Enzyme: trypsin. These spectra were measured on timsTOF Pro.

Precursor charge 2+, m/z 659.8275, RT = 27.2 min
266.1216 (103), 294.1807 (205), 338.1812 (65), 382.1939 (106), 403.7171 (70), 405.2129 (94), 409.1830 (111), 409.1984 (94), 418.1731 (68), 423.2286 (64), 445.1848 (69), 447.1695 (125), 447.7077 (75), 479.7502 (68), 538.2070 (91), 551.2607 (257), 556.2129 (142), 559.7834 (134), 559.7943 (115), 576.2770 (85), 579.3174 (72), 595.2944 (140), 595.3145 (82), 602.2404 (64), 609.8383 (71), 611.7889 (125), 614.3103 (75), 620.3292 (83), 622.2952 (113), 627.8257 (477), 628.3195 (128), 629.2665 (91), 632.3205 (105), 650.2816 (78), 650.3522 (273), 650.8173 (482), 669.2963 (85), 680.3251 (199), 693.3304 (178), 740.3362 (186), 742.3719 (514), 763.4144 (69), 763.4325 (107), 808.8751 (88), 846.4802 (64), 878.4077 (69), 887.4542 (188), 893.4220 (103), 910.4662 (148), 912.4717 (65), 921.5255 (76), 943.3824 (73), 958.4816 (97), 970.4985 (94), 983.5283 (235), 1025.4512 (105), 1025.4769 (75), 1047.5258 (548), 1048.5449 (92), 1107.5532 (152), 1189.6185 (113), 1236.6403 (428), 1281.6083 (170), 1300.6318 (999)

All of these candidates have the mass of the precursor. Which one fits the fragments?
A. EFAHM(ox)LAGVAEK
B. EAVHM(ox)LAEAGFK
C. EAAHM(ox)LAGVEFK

EAAHM(ox)LAGVEFK, listed as C. Matched fragment ions of the b and y series: 2 for A, 5 for B and 15 for C.

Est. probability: 99%
Annotation:
294.1807 → y(2)
405.2129 → y(3)-H2O
409.1830 → b(4)
423.2286 → y(3)
538.2070 → b(5)-H2O
556.2129 → b(5)
559.7834 → y(10)(2+)
579.3174 → y(5)
595.3145 → y(11)(2+)
627.8257 → p-CH4SO(2+)
650.3522 → y(6)
650.8173 → p-H2O(2+)
669.2963 → b(6)
740.3362 → b(7)
763.4325 → y(7)
878.4077 → b(9)-H2O
910.4662 → y(8)
983.5283 → y(9)-CH4SO
1025.4769 → b(10)
1047.5258 → y(9)
1189.6185 → y(11)